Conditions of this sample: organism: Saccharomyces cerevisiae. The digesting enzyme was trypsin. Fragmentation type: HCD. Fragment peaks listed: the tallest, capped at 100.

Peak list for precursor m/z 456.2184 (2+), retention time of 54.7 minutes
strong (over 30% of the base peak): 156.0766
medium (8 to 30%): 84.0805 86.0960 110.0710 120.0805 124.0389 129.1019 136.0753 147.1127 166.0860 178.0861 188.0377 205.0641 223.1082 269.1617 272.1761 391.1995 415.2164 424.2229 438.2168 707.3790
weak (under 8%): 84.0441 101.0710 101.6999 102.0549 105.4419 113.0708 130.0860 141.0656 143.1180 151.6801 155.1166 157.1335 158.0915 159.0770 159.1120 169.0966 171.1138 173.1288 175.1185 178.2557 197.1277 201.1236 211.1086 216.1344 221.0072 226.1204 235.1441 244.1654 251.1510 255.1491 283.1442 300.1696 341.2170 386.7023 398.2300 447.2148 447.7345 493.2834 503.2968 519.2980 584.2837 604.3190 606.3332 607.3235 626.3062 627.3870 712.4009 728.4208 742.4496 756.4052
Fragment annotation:
ion	m/z
y1 +F	166.0860
y2 +G	223.1082
y4 +PA	391.1995
y5 +K	519.2980
y6 +S	606.3332
y7 +T	707.3790
b2 +GM[+15.9949]	205.0641
b2-CH4SO	141.0656
p-CH4SO++	424.2229
p-H2O++	447.2148
imm K-NH3	84.0805
imm F	120.0805
What it could be:
#1 GM[+15.9949]TSKPAGF: secure, 99%
Calculated mass: 910.4219 Da | Mass error: +0.4 ppm | Intensity explained: 23% | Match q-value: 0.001 | Observed mass: 910.422 Da | Residues the ladder does not order: G1-M2, P6-A7